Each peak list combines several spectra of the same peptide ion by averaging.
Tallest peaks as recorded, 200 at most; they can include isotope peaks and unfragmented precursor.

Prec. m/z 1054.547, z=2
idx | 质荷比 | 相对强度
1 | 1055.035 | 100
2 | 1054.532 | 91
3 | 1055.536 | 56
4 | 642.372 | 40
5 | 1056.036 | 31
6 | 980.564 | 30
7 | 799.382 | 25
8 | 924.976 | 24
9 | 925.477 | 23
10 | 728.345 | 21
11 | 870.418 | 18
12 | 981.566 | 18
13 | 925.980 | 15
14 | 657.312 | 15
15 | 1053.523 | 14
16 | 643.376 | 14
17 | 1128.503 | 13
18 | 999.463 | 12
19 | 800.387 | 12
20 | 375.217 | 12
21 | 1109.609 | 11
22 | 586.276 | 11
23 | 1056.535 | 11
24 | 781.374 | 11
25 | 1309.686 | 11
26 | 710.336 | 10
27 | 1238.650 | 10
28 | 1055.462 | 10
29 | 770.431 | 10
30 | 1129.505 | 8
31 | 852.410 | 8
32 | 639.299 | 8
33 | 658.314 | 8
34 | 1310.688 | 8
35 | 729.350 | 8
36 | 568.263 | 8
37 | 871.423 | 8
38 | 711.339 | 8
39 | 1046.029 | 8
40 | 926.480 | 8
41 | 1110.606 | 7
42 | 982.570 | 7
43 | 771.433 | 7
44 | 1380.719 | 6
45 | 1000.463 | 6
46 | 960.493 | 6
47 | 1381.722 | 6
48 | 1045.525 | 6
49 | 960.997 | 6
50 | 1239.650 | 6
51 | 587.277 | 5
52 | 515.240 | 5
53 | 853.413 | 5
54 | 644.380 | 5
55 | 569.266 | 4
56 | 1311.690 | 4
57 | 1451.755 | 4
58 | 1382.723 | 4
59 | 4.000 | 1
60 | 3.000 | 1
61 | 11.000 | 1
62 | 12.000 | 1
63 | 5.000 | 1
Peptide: STAPASAAAAAEEPIQPAVEVK - firm
Mods: none | Chemical formula: C91H150N24O33 | Calculated mass: 2107.0797 Da | Bond coverage: 13 of 21
Peaks accounted for: y_3 at 375.217, b_6 at 515.240, b_7-H2O at 568.263, b_7-H2O isotope at 569.266, b_7 at 586.276, b_7 isotope at 587.277, b_8-H2O at 639.299, y_6 at 642.372, y_6 isotope at 643.376, y_6 2nd isotope at 644.380, b_8 at 657.312, b_8 isotope at 658.314, b_9-H2O at 710.336, b_9-H2O isotope at 711.339, b_9 at 728.345, b_9 isotope at 729.350, y_7 at 770.431, y_7 isotope at 771.433, b_10-H2O at 781.374, b_10 at 799.382, b_10 isotope at 800.387, b_11-H2O at 852.410, b_11-H2O isotope at 853.413, b_11 at 870.418, b_11 isotope at 871.423, y_19 2+ at 924.976, y_19 2+ isotope at 925.477, y_19 2+ 2nd isotope at 925.980, y_19 2+ 3rd isotope at 926.480, y_20 2+ at 960.493, y_20 2+ isotope at 960.997, y_9 at 980.564, y_9 isotope at 981.566, y_9 2nd isotope at 982.570, b_12 at 999.463, b_12 isotope at 1000.463, precursor-H2O 2+ at 1045.525, precursor-H2O 2+ isotope at 1046.029, precursor 2+ at 1054.532, precursor 2+ isotope at 1055.035, precursor 2+ 2nd isotope at 1055.536, precursor 2+ 3rd isotope at 1056.036, y_10 at 1109.609, y_10 isotope at 1110.606, b_13 at 1128.503, b_13 isotope at 1129.505, y_11 at 1238.650, y_11 isotope at 1239.650, y_12 at 1309.686, y_12 isotope at 1310.688, y_12 2nd isotope at 1311.690, y_13 at 1380.719, y_13 isotope at 1381.722, y_13 2nd isotope at 1382.723, y_14 at 1451.755

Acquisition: The sample is from Zea mays. Frag. method: CID.